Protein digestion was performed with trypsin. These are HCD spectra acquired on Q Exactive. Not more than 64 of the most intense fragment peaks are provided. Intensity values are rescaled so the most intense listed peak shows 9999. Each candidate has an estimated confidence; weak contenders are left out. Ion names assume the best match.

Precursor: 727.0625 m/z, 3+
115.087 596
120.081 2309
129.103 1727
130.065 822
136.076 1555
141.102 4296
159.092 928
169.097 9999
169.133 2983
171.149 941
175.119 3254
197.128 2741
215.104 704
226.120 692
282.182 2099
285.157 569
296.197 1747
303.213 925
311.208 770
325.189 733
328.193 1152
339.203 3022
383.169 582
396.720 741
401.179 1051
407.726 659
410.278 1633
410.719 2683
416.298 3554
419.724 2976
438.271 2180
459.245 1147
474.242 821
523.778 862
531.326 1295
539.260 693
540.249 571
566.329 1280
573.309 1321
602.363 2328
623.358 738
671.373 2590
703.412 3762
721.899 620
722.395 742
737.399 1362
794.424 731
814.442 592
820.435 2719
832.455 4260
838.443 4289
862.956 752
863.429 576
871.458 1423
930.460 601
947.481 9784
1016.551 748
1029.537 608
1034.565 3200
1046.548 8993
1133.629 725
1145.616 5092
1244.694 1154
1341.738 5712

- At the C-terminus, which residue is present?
  Arginine (R).

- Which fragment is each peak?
  y1 +R: 175.12
y2 +K: 303.21
y3 +I: 416.30
y4 +D: 531.33
y5 +A: 602.36
y6 +T: 703.41
y7 +E: 832.46
y8 +D: 947.48
y8^2: 474.24
y9 +V: 1046.55
y9^2: 523.78
y10 +V: 1145.62
y10^2: 573.31
y11 +V: 1244.69
y12 +P: 1341.74
y12^2: 671.37
y13^2 +T: 721.90
y17^2: 871.46
b2 +PA: 169.10
b3 +I: 282.18
b4 +G: 339.20
b5 +V: 438.27
b7 +GA: 566.33
b8 +G: 623.36
b9 +N: 737.40
b10 +T: 838.44
b12 +PV: 1034.57
b13 +V: 1133.63
y7-18: 814.44
y7-18^2: 407.73
y8-17: 930.46
b10-18: 820.44
b12-18: 1016.55
a2: 141.10
a4: 311.21
a5: 410.28
internal PV-28: 169.13
internal PV: 197.13
internal VD: 215.10
internal GVGA: 285.16
internal PVV: 296.20
y13^2+i: 722.40

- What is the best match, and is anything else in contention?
  PAIGVGAGNTPVVVDETADIKR [99%]